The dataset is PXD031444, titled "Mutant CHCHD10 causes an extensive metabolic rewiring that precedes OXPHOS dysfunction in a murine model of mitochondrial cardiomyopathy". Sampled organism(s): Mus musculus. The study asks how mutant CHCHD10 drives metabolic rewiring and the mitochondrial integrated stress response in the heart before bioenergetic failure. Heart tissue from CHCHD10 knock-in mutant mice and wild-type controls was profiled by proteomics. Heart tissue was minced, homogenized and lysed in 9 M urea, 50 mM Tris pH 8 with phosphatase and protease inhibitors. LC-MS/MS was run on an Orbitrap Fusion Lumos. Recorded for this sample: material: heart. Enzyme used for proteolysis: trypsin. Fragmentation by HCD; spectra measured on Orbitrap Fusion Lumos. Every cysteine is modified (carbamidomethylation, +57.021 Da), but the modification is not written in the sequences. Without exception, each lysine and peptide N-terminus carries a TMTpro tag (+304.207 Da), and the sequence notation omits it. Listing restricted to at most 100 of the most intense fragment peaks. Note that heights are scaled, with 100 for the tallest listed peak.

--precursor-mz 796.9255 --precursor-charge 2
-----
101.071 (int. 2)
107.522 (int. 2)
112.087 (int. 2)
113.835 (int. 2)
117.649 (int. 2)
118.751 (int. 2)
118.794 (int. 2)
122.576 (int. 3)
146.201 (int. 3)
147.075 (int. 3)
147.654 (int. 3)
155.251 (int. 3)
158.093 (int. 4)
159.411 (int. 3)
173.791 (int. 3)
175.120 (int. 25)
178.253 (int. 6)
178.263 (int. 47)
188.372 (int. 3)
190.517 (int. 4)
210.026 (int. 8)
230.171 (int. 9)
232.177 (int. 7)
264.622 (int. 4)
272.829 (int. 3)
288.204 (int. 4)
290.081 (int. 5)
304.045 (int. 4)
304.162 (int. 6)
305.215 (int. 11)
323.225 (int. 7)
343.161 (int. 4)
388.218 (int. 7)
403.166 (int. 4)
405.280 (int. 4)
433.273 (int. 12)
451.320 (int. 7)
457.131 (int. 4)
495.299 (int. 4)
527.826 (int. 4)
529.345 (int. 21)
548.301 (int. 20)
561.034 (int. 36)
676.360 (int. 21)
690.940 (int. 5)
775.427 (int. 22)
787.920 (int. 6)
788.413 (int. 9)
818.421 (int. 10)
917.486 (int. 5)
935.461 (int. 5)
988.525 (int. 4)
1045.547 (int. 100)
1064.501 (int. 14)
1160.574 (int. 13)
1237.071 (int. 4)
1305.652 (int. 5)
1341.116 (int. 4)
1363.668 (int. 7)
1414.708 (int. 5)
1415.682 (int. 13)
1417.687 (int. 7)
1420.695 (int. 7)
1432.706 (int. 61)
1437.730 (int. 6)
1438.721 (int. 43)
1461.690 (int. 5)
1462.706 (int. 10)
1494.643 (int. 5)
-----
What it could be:
#1 QDGAVCELQIR, probability 99%
Modified residues: only the fixed ones; Formula: C60[13C]7H114N18[15N]2O22S; Precursor mass error: +3.2 ppm; Bonds covered: 9 of 10; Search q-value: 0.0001; Protein match: Obscurin (Obscn, A2AAJ9); Order taken from the database: L8-Q9
Assignments: 101.071 = immonium Q, 112.087 = immonium R-NH3, 158.093 = y1-NH3, 175.120 = y1, 288.204 = y2, 290.081 = int CE, 305.215 = whole tag, 343.161 = int DGAV, 403.166 = int CEL, 405.280 = a1, 433.273 = b1, 529.345 = y4, 548.301 = b2, 676.360 = b4, 775.427 = b5, 787.920 = prec-H2O^2+, 788.413 = prec-NH3^2+, 818.421 = y6, 917.486 = y7, 935.461 = b6, 988.525 = y8, 1045.547 = y9, 1064.501 = b7, 1160.574 = y10, 1305.652 = b9